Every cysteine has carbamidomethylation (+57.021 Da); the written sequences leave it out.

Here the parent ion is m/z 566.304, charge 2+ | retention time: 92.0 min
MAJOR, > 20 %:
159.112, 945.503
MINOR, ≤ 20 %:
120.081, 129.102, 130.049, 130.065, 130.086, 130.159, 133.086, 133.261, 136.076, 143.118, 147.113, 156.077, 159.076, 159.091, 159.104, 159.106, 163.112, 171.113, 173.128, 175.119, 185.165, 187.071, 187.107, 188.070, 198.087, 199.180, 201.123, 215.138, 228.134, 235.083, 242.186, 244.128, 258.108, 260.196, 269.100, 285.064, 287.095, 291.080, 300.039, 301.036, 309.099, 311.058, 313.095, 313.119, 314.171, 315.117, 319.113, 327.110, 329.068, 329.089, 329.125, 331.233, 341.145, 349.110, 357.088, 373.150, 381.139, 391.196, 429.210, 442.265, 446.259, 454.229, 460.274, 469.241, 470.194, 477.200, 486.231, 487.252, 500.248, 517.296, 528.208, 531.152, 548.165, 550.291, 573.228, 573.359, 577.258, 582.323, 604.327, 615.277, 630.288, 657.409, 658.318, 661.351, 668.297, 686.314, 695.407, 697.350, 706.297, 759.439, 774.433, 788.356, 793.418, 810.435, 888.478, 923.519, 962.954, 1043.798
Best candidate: SVGEWLEAIK (prob. 0.99)
Elemental formula: C52H82N12O16
Calculated mass: 1130.5972 Da
Cleavages seen: 8 of 9
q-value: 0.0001
Order not fixed by the main ion series: S1-V2
Matched peaks: 147.11 (y1), 260.20 (y2), 331.23 (y3), 460.27 (y4), 573.36 (y5), 759.44 (y6), 888.48 (y7), 945.50 (y8), 187.11 (b2), 244.13 (b3), 129.10 (y1-H2O), 130.09 (y1-NH3), 242.19 (y2-H2O), 442.27 (y4-H2O), 159.11 (a2), 159.08 (int(GE-CO)), 187.07 (int(GE)), 314.17 (int(LEA)), 373.15 (int(GEW)), 429.21 (int(EWL)), 486.23 (int(GEWL)), 500.25 (int(WLEA)), 159.09 (imm. W)
Probably mixed in: DIKPENLLLGSAGELK (3+), giving 446.26 (y4), 517.30 (y5), 604.33 (y6), 661.35 (y7), 697.35 (b6), 774.43 (y8), 810.44 (b7), 923.52 (b8)

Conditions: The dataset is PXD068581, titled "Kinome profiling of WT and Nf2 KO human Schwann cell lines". The specimen is from Homo sapiens. Sample conditions: strain: hTERT ipn02.3 2lambda Schwann cell line; material: cultured Schwann cells; genotype: NF2 knockout; clone: NF2 knockout clone 3; medium: DMEM with 10% fetal bovine serum; extract: multiplexed kinase inhibitor bead (MIB) enrichment. Proteolysis was carried out with trypsin. Precursors were fragmented using HCD; instrument: Q Exactive HF.